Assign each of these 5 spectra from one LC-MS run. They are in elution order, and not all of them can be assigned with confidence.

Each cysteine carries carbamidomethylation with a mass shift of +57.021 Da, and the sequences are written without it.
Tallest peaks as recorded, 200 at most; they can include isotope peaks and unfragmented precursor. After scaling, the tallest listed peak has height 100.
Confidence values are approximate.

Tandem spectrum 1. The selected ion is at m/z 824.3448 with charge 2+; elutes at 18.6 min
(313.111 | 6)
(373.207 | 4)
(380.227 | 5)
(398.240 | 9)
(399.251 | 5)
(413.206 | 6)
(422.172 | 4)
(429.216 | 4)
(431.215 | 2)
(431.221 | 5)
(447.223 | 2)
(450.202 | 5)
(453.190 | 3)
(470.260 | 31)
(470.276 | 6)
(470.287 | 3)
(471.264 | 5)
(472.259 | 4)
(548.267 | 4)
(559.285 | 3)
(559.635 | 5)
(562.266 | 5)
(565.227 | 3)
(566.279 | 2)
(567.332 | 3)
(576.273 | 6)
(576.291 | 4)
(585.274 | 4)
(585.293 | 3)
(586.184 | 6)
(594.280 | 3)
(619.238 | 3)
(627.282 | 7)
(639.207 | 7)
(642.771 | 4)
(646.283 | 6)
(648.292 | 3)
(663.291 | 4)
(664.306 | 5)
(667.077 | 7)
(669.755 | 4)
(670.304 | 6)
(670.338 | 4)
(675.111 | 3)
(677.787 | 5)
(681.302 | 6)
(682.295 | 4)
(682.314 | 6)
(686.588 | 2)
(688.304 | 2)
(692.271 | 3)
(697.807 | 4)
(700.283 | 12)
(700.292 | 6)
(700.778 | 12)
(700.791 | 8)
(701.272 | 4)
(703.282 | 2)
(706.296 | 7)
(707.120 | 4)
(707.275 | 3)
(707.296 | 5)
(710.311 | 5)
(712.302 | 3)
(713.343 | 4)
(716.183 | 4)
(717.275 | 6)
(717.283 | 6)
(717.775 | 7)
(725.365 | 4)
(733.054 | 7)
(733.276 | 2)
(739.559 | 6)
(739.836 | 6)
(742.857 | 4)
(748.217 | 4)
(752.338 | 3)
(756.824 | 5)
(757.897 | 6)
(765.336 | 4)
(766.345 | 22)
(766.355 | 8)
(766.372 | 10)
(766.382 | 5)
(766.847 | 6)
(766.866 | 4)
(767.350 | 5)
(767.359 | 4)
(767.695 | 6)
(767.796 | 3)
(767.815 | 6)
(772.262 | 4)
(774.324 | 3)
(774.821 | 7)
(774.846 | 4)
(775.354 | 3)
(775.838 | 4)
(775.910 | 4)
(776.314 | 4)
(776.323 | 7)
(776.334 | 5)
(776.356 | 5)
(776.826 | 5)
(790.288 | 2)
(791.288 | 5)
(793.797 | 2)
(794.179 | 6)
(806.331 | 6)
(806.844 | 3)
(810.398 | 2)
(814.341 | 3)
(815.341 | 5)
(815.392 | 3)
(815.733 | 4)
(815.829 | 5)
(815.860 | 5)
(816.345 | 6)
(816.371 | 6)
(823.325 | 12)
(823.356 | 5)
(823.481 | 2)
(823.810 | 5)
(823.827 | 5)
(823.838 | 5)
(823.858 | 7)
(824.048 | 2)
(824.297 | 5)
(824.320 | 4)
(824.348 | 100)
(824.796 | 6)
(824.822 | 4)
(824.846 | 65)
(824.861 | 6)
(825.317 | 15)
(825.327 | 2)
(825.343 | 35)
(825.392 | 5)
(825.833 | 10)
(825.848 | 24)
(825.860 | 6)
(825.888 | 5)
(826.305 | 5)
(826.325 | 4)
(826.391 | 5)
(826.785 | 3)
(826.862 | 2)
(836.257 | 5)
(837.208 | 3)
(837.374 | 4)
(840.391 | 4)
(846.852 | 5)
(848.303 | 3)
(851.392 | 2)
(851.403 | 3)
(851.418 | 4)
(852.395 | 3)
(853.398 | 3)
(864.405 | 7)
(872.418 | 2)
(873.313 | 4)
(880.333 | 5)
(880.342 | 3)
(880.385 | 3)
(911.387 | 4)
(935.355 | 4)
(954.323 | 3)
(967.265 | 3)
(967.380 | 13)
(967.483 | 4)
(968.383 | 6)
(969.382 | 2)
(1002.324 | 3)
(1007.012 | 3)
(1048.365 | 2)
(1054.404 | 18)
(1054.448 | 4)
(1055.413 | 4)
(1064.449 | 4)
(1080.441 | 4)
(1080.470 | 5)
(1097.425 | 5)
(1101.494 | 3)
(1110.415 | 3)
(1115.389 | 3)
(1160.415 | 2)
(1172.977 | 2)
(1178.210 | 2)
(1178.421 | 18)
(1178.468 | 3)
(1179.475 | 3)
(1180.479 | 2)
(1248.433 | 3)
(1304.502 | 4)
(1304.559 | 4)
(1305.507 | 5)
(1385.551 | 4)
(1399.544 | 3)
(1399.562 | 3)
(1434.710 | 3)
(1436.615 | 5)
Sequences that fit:
1) LTESYSSS(+79.97)QDPPEK, 0.80
2) LTESYSS(+79.97)SQDPPEK, 0.15
Fragment assignments (first sequence): 373.207 is y3, 413.206 is b4-H2O, 431.215 is b4, 470.260 is y4, 471.264 is y4 iso1, 566.279 is a5, 576.273 is b5-H2O, 585.293 is y5, 594.280 is b5, 663.291 is b6-H2O, 681.302 is b6, 713.343 is y6, 717.275 is y12 2+, 717.775 is y12 2+ iso1, 767.796 is y13 2+, 815.341 is precursor-H2O 2+, 815.829 is precursor-NH3 2+, 880.333 is y7, 967.380 is y8, 968.383 is y8 iso1, 969.382 is y8 iso2, 1054.404 is y9, 1055.413 is y9 iso1, 1080.441 is b10-H3PO4, 1160.415 is b10-H2O, 1178.421 is b10, 1304.502 is y11, 1305.507 is y11 iso1, 1436.615 is y13-H3PO4

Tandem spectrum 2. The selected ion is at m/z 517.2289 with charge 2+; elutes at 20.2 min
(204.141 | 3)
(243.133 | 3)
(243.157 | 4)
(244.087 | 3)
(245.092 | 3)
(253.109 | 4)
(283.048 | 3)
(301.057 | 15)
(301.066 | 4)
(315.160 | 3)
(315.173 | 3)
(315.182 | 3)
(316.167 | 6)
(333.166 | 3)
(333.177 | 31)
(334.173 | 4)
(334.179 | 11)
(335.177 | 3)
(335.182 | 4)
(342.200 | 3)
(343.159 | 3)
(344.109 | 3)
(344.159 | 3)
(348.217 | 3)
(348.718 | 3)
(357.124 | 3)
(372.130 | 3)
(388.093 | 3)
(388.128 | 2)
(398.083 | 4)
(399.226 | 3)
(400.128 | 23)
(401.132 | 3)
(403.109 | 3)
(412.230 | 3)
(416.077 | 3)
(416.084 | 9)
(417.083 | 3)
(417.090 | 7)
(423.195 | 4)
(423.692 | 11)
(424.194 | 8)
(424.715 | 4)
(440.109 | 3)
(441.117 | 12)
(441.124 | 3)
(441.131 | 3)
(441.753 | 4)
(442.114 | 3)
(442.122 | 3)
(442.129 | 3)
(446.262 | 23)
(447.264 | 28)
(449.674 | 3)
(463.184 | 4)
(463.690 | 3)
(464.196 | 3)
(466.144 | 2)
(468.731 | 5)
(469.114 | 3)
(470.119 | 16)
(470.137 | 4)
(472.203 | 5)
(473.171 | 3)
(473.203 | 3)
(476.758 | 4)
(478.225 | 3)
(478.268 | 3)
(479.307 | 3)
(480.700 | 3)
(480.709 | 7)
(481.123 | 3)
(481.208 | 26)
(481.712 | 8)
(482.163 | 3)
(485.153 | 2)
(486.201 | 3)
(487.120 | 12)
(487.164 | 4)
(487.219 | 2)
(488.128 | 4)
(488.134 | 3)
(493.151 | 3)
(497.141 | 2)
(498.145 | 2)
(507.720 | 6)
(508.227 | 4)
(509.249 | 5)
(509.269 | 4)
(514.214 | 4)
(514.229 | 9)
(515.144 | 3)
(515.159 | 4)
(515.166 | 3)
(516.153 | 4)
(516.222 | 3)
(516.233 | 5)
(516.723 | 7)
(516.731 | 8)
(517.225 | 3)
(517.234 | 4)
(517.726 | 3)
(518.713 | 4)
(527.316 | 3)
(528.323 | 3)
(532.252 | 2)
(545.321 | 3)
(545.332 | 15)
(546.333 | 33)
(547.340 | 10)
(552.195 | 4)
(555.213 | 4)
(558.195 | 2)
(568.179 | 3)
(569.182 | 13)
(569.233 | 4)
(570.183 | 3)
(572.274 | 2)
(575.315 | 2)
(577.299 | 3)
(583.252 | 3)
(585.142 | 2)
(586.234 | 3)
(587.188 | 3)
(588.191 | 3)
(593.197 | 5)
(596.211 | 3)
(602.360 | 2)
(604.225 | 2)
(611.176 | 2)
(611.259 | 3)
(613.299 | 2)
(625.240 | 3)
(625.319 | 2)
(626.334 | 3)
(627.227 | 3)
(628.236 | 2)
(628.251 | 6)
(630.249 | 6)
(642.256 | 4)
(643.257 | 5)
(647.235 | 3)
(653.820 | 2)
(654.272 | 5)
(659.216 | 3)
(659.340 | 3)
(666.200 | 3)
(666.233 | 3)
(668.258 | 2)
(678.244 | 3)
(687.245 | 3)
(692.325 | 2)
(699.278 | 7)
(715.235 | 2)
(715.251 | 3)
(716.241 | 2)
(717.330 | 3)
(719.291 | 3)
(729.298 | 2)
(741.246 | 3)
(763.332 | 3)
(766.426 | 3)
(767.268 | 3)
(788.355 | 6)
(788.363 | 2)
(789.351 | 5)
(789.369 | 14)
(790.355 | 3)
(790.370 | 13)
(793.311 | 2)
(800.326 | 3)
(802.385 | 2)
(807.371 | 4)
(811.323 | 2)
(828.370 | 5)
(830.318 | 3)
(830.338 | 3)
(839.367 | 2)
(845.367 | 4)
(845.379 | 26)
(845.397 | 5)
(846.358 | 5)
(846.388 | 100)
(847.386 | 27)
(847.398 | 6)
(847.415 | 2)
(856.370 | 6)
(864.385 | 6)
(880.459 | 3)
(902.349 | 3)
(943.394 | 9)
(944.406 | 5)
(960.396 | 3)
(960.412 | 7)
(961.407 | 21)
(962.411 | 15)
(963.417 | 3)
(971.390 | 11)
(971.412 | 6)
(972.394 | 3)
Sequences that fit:
1) ADGY(+79.97)VLEGK picked at isotope +2, 0.99
Fragment assignments: 315.160 is y3-H2O, 333.177 is y3, 334.179 is y3 iso1, 335.182 is y3 iso2, 399.226 is internal-VLEG, 400.128 is internal-GY(+79.97)V, 401.132 is internal-GY(+79.97)V iso1, 416.084 is internal-DGY(+79.97), 423.195 is y7 2+, 423.692 is y7 2+ iso1, 424.194 is y7 2+ iso2, 446.262 is y4, 469.114 is b4-H2O, 472.203 is y8-NH3 2+, 480.709 is y8 2+, 481.208 is y8 2+ iso1, 481.712 is y8 2+ iso2, 487.120 is b4, 488.128 is b4 iso1, 507.720 is precursor-NH3 2+, 527.316 is y5-H2O, 528.323 is y5-H2O iso1, 545.332 is y5, 546.333 is y5 iso1, 547.340 is y5 iso2, 568.179 is b5-H2O, 569.182 is b5-H2O iso1, 570.183 is b5-H2O iso2, 699.278 is b6, 788.355 is y6, 789.351 is y6 iso1, 790.355 is y6 iso2, 828.370 is y7-NH3, 845.379 is y7, 846.388 is y7 iso1, 847.386 is y7 iso2, 847.398 is y7 iso2, 943.394 is y8-NH3, 960.412 is y8, 961.407 is y8 iso1, 962.411 is y8 iso2, 963.417 is y8 iso3

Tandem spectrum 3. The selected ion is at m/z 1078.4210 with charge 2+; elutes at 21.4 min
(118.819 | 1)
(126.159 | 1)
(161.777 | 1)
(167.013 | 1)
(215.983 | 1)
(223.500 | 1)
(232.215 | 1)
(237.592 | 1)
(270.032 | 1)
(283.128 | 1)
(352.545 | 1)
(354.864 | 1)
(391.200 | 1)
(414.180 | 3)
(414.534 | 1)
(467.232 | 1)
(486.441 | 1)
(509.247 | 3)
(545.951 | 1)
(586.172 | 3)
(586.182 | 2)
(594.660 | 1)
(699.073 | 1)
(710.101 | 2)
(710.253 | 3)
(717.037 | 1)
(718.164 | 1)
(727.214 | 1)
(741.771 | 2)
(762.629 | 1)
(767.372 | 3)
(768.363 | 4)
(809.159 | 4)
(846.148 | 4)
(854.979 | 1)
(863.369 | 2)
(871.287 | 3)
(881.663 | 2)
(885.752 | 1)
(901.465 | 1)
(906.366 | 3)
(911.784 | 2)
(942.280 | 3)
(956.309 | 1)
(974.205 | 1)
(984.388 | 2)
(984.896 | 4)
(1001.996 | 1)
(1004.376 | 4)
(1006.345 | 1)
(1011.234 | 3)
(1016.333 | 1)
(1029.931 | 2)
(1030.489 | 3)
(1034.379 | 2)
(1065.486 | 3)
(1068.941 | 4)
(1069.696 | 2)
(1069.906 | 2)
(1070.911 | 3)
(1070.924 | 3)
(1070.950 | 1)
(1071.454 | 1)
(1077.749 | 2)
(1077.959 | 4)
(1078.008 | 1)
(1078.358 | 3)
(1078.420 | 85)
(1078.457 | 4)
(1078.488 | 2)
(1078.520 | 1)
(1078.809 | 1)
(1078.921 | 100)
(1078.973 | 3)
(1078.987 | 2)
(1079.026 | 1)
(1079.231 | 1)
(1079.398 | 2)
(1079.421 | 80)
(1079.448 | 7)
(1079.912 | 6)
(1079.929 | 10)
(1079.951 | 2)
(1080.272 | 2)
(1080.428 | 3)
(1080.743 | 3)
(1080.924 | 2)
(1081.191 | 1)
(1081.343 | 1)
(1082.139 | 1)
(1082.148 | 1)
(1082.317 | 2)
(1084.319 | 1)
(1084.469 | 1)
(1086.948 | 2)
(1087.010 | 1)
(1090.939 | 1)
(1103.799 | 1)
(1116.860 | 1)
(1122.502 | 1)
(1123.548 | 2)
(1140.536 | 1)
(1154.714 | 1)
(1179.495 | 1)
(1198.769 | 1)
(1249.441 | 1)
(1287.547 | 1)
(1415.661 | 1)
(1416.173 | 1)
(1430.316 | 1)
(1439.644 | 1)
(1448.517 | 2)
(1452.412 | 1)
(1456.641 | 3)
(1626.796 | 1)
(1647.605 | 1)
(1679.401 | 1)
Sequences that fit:
1) MGGPY(+79.97)GGGNYGPGGSGGSGGYGGR, 0.75
Fragment assignments: 509.247 is y5, 586.172 is b5, 871.287 is b9, 984.388 is y22 2+, 984.896 is y22 2+ iso1, 1004.376 is y23-NH3 2+, 1016.333 is b10-H2O, 1065.486 is y13, 1069.906 is precursor-NH3 2+, 1078.420 is precursor 2+, 1122.502 is y14, 1456.641 is y17, 1647.605 is b19

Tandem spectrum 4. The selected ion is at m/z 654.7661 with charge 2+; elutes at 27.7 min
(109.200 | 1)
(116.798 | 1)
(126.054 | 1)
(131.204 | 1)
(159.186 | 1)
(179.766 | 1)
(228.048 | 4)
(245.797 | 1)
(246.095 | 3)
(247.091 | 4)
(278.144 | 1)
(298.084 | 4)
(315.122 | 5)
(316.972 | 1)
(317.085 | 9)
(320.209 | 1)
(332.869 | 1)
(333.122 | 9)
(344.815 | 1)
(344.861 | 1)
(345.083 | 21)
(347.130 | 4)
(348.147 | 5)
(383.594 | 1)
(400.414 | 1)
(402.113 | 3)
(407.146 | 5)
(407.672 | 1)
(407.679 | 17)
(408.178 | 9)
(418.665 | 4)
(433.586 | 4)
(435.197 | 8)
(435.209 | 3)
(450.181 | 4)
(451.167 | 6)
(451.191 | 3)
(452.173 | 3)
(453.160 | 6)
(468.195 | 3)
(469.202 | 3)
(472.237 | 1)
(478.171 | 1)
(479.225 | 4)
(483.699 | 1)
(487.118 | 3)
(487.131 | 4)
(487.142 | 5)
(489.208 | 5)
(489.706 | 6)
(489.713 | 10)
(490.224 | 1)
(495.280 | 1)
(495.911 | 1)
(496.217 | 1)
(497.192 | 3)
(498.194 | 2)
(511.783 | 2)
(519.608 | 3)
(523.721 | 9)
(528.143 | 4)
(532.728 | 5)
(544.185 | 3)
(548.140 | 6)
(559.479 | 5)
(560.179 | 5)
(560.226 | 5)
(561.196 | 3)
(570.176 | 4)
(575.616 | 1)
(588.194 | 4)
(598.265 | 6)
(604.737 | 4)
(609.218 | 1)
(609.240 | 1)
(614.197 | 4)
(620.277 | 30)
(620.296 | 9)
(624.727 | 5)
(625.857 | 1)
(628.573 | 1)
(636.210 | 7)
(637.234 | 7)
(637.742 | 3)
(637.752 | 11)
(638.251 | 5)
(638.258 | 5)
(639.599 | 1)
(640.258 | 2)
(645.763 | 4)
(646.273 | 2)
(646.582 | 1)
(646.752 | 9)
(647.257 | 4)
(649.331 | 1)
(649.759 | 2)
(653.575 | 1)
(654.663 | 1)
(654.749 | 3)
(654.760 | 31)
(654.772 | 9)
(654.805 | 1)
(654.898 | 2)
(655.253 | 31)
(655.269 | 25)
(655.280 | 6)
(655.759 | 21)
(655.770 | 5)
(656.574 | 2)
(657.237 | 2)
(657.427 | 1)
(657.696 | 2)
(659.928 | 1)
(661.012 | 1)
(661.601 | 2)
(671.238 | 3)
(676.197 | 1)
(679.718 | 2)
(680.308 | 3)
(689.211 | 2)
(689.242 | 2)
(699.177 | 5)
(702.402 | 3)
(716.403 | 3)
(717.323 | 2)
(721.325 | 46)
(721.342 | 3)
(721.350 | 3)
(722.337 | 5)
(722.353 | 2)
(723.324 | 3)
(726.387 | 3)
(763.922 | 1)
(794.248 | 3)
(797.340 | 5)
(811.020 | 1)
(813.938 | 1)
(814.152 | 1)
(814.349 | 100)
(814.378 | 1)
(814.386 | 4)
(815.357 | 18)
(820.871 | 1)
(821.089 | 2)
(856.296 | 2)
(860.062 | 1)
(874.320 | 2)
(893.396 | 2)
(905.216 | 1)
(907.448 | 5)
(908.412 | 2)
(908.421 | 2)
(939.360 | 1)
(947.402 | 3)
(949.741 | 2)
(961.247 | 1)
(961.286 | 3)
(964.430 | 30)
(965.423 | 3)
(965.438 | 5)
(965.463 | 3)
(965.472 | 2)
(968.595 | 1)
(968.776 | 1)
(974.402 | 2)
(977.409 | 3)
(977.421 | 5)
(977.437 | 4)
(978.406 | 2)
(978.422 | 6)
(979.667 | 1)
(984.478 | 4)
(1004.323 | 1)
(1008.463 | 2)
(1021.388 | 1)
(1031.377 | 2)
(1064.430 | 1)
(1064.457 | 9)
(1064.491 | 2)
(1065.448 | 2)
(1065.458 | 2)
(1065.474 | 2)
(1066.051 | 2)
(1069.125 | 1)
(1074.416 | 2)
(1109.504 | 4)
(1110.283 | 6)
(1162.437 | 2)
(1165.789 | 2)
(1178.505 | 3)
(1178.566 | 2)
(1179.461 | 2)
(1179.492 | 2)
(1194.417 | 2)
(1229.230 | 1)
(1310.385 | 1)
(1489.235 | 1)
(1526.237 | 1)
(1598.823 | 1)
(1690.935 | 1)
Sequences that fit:
1) TY(+79.97)GWTANMER, 0.85
Fragment assignments: 317.085 is a2, 345.083 is b2, 402.113 is b3, 435.197 is y3, 570.176 is b4-H2O, 588.194 is b4, 620.277 is y5, 645.763 is precursor-H2O 2+, 654.760 is precursor 2+, 689.242 is b5, 721.325 is y6, 856.296 is b7-H2O, 874.320 is b7, 947.402 is y8-NH3, 964.430 is y8, 965.438 is y8 iso1

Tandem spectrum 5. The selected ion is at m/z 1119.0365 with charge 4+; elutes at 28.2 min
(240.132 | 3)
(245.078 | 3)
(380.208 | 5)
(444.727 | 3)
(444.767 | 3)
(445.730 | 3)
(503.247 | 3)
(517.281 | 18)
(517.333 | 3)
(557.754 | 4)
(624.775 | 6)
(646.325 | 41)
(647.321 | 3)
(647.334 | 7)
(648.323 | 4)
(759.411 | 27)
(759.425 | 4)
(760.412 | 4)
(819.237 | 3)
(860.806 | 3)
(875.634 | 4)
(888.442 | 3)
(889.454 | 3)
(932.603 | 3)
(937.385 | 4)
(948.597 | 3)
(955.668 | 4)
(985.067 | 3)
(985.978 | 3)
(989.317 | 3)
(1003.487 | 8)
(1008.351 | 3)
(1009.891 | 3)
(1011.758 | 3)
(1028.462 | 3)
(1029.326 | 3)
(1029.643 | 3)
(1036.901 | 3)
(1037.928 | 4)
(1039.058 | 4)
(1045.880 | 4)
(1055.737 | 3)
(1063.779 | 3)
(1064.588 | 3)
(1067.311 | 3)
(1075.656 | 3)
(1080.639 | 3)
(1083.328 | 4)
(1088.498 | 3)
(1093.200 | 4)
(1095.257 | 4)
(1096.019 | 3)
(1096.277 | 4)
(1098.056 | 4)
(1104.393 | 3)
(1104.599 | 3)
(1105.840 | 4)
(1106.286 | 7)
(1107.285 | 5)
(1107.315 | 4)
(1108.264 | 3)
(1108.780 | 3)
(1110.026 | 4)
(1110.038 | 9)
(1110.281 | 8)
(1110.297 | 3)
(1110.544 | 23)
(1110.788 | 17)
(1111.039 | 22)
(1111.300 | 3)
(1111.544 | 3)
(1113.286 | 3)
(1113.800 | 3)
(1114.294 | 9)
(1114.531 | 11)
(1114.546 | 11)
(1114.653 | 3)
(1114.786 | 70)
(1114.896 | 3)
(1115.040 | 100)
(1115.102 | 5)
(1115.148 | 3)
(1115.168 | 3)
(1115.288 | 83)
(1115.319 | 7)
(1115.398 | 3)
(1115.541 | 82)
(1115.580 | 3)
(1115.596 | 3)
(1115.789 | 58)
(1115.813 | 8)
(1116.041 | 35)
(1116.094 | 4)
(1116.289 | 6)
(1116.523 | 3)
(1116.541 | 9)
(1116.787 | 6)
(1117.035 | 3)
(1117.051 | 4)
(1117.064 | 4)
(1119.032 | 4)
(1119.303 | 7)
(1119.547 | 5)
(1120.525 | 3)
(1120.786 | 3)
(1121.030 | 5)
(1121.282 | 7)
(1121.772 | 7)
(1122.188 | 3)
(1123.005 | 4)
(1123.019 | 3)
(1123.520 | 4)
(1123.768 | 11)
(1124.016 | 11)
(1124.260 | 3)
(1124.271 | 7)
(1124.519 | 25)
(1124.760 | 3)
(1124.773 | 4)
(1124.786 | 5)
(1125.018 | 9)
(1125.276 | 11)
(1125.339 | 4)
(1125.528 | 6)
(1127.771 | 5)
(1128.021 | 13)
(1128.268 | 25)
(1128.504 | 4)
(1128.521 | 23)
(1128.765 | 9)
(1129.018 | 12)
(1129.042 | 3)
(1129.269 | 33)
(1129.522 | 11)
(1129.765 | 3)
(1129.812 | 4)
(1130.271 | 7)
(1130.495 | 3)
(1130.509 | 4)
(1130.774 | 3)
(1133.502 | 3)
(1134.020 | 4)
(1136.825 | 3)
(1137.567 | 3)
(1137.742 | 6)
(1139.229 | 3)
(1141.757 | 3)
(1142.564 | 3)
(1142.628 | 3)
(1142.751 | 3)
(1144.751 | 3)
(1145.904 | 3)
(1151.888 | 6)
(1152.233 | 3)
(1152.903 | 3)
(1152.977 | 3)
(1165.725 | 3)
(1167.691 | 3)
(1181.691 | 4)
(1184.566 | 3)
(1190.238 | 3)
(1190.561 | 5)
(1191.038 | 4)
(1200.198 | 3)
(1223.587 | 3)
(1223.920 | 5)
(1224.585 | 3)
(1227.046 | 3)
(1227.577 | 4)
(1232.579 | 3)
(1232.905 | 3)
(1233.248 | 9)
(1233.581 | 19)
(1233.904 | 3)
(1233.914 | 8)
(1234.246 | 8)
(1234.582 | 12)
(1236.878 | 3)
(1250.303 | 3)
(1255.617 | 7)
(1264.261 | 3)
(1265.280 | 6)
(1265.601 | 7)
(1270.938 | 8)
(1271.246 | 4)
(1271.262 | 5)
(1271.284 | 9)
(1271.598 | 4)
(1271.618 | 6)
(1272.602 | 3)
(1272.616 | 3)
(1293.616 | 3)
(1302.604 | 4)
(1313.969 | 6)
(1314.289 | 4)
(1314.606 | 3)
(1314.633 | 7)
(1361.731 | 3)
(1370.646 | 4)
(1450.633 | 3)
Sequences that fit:
1) YISPDQLADLYKSFIKDY(+79.97)PVVSIEDPFDQDDWGAWQK picked at isotope +1, 0.10
2) YISPDQLADLY(+79.97)KSFIKDYPVVSIEDPFDQDDWGAWQK picked at isotope +1, 0.10
3) IPVHQNGLSMNQMLMGLSPNVLPGPKEGDLAGHDMGHES(+79.97)KR picked at isotope +1, 0.05
Fragment assignments (first sequence): 624.775 is y10 2+, 888.442 is b8, 1003.487 is b9, 1114.294 is precursor-H2O 4+, 1114.531 is precursor-NH3 4+, 1114.546 is precursor-H2O 4+ iso1, 1114.786 is precursor-NH3 4+ iso1, 1115.040 is precursor-NH3 4+ iso2, 1116.523 is y19 2+, 1117.035 is y19 2+ iso1, 1121.030 is b18 2+, 1133.502 is y9, 1233.248 is b31 3+, 1233.581 is b31 3+ iso1, 1233.914 is b31 3+ iso2, 1234.246 is b31 3+ iso3

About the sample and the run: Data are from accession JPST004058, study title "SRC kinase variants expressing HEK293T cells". Material from Homo sapiens was analysed. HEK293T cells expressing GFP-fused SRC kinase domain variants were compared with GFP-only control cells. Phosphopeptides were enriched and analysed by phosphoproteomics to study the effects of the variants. Conditions of this sample: strain: HEK293T; material: cell lysate; extract: TiO2 phosphopeptide enrichment. Peptides were generated by digestion with trypsin.